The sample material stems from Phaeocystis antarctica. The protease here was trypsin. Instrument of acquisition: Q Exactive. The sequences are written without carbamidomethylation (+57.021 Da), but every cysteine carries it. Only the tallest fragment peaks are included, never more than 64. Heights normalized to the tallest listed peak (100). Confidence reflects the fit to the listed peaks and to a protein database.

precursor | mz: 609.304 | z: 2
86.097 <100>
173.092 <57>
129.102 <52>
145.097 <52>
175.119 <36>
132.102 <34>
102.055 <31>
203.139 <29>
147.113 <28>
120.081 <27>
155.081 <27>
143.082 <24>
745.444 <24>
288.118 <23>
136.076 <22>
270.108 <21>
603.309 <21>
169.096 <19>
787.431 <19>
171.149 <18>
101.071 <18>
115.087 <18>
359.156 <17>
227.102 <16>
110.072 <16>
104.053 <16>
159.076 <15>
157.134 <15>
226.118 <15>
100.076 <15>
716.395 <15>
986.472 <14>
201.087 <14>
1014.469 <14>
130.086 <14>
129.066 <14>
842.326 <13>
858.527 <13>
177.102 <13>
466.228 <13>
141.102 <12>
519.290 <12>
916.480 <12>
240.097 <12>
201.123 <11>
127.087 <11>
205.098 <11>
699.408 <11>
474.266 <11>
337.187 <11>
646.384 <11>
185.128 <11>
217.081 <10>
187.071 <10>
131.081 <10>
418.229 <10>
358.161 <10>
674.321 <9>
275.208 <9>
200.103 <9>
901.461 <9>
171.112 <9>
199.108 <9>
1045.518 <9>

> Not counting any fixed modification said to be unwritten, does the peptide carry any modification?
No modifications to list.

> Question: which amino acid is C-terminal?
R (arginine).

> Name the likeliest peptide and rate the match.
TAEEAIEVAER (secure, 99%)

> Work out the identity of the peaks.
ion	m/z
imm L/I	86.097
b2	173.092
a2	145.097
y1	175.119
imm E	102.055
b2-H2O	155.081
y5	603.309
y7	787.431
y6	716.395
y8	916.480
y4	474.266
y9	1045.518